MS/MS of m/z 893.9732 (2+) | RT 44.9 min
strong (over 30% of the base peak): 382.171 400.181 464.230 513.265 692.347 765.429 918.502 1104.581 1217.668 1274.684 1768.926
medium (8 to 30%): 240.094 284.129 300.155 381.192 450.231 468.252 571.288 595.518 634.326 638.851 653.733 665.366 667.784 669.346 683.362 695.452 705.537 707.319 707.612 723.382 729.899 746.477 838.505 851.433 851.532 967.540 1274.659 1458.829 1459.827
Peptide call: EQAALGLGELIEVTSEK
Chance of being right: 99%
Modified residues: none
Molecular formula: C77H131N19O29
Error: -2.3 ppm
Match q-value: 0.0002
Observed mass: 1785.932 Da
Residues the ladder does not order: E1-Q2, G8-E9, E12-V13, T14-K17
What each peak is: 240.094 [b2-H2O], 300.155 [LGE internal], 382.171 [b4-H2O], 400.181 [b4], 464.230 [y4], 513.265 [b5], 665.366 [b7-H2O], 683.362 [b7], 692.347 [y6], 729.899 [y14^2], 765.429 [y15^2], 851.433 [b9-H2O], 918.502 [y8], 1104.581 [y10], 1217.668 [y11], 1274.684 [y12], 1458.829 [y14], 1459.827 [y14+i]

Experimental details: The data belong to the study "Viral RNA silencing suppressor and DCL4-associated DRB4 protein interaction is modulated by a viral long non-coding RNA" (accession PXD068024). The sample under study is from Nicotiana benthamiana. The digesting enzyme was trypsin.